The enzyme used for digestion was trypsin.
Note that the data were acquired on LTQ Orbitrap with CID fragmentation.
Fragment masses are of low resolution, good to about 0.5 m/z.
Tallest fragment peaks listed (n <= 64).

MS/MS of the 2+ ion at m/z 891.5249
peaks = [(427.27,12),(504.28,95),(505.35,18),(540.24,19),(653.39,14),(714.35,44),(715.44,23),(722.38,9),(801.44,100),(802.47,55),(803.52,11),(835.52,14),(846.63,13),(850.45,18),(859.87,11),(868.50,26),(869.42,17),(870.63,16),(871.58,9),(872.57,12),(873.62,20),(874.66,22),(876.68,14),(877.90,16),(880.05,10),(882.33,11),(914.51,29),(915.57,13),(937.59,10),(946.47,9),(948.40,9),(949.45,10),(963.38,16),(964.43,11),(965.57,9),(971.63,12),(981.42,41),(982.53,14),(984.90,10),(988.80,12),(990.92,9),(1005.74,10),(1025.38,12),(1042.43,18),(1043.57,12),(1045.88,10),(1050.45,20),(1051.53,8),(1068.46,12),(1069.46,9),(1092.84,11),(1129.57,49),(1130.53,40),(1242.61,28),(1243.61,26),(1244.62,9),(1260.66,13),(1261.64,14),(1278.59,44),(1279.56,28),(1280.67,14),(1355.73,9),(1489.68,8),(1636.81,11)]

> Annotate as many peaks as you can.
427.27 = b4, 504.28 = y4, 505.35 = y4 iso1, 540.24 = b5, 653.39 = b6, 714.35 = y6, 715.44 = y6 iso1, 722.38 = b7-H2O, 801.44 = y7, 802.47 = y7 iso1, 850.45 = b8-H2O, 868.50 = b8, 869.42 = b8 iso1, 882.33 = prec-H2O(2+), 914.51 = y8, 915.57 = y8 iso1, 963.38 = b9-H2O, 981.42 = b9, 982.53 = b9 iso1, 1042.43 = y9, 1043.57 = y9 iso1, 1050.45 = b10-H2O, 1068.46 = b10, 1069.46 = b10 iso1, 1129.57 = y10, 1130.53 = y10 iso1, 1242.61 = y11, 1243.61 = y11 iso1, 1260.66 = b12-H2O, 1261.64 = b12-NH3, 1278.59 = b12, 1279.56 = b12 iso1, 1355.73 = y12

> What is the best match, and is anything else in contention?
LPTDILSQISPIPLFK (0.99)

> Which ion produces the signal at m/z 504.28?
For m/z 504.28, the assignment is y4: the last 4 residues (PLFK), charge 1+.

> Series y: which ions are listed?
y4, y6, y7, y8, y9, y10, y11 and y12.

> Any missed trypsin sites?
None present.

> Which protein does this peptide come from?
Lipoxygenase (loxN3, B7Z177, Pisum sativum), residues 325 to 340; number of other genes with the same peptide: 1.